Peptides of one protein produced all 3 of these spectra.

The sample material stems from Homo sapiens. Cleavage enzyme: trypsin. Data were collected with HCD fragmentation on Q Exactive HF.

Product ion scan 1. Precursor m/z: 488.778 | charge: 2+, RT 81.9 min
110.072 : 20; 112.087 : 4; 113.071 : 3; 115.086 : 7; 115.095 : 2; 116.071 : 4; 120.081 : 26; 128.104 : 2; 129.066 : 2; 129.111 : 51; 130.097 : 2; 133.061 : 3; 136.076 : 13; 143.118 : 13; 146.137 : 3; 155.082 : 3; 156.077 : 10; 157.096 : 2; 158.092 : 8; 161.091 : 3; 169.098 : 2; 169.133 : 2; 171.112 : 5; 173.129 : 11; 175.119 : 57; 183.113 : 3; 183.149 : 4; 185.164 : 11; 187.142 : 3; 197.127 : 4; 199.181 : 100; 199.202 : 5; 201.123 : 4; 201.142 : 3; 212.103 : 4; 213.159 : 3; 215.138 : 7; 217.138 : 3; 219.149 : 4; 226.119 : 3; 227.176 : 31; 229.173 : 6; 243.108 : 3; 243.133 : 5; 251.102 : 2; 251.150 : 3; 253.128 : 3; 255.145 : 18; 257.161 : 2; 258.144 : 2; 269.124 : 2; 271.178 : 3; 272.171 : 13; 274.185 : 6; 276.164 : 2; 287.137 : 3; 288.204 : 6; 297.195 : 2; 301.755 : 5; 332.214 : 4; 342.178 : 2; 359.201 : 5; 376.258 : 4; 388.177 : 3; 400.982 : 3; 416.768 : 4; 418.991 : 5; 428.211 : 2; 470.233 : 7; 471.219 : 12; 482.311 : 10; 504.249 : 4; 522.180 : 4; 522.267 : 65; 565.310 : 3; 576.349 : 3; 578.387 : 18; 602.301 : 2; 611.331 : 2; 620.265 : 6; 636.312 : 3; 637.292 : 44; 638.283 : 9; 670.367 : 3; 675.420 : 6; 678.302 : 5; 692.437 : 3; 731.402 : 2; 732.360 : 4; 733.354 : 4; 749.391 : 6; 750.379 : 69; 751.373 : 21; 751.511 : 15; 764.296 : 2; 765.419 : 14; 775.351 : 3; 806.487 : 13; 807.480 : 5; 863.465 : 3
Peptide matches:
#1 LILN[Deamidated]YSPR [secure]
Peak assignments:
112.087 → immonium R-17
136.076 → immonium Y
158.092 → y1-17
175.119 → y1
199.181 → a2
227.176 → b2
251.102 → YS internal
255.145 → y2-17
272.171 → y2
342.178 → y3-17
359.201 → y3
522.267 → y4
620.265 → y5-17
637.292 → y5
733.354 → y6-17
750.379 → y6
863.465 → y7

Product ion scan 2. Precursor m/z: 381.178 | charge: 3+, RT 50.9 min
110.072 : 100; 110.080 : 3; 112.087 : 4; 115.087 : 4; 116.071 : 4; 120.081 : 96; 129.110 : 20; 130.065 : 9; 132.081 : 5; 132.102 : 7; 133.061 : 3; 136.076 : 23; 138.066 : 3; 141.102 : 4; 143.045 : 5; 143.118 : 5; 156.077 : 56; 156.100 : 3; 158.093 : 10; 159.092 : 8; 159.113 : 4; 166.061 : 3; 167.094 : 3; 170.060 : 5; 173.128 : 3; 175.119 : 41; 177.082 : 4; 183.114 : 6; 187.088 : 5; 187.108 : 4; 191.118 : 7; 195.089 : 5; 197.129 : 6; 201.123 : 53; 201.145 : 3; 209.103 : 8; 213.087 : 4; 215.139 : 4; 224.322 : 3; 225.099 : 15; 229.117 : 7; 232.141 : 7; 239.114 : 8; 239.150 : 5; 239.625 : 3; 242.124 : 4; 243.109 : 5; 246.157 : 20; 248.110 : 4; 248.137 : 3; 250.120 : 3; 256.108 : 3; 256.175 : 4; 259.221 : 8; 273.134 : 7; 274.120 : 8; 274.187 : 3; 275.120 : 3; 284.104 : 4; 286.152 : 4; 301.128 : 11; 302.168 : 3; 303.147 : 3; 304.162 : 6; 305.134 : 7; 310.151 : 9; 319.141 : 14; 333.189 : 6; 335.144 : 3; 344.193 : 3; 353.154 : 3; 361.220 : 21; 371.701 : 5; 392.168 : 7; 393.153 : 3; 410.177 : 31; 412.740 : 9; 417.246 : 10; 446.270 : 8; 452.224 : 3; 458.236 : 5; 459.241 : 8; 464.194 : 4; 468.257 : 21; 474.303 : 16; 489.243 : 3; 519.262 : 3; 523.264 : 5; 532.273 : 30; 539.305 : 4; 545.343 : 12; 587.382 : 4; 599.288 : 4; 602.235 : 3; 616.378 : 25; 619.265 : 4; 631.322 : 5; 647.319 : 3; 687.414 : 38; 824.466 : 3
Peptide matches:
#1 HSQGINWYH [secure]
Peak assignments:
110.072 → immonium H
136.076 → immonium Y
138.066 → y1-18
156.077 → y1
159.092 → immonium W
177.082 → b3^2
225.099 → b2
301.128 → y2-18
310.151 → b6-18^2
319.141 → y2
335.144 → b3-18
353.154 → b3
392.168 → b4-18
393.153 → b4-17
410.177 → b4
464.194 → NWY internal
523.264 → b5
602.235 → y4-17
619.265 → y4

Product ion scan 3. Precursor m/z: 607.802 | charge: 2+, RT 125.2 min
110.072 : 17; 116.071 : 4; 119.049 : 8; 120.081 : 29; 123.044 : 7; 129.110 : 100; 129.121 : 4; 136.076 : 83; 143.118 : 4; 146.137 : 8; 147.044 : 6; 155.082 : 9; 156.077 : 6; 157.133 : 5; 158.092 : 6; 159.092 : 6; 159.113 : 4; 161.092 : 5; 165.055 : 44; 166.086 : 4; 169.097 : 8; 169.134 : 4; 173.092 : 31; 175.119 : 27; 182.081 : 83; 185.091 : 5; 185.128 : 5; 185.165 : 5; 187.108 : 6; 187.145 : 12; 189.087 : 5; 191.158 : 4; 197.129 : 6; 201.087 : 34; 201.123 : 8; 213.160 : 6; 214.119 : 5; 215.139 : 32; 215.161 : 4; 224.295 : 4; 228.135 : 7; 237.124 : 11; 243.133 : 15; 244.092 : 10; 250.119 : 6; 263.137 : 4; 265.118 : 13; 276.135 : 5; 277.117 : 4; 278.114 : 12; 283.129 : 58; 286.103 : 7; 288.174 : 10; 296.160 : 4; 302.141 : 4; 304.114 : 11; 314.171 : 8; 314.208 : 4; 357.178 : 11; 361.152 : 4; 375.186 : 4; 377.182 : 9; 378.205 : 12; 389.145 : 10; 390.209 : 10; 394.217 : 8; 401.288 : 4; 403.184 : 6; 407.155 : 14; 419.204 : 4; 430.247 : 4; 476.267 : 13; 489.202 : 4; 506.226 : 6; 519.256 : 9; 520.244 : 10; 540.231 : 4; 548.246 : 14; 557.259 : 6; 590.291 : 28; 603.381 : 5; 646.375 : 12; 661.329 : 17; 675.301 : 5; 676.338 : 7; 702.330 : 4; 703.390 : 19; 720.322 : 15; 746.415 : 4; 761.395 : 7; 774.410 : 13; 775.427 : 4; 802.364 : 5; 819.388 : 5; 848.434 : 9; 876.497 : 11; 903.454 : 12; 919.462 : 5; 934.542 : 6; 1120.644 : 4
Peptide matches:
#1 AEIENYVLTY [secure]
Peak assignments:
136.076 → immonium Y
173.092 → a2
182.081 → y1
201.087 → b2
265.118 → y2-18
283.129 → y2
296.160 → b3-18
314.171 → b3
314.208 → VLT internal
357.178 → IEN internal
377.182 → NYV internal
378.205 → y3-18
389.145 → ENY-18 internal
407.155 → ENY internal
506.226 → ENYV internal
520.244 → IENY internal
540.231 → b5-17
557.259 → b5
720.322 → b6
802.364 → b7-17
819.388 → b7

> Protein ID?
Tenascin-R (TNR, Q92752).

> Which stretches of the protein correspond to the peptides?
LILNYSPR (804-811), AEIENYVLTY (1066-1075), HSQGINWYH (1317-1325).

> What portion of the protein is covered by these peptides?
2% (27 of 1358 residues).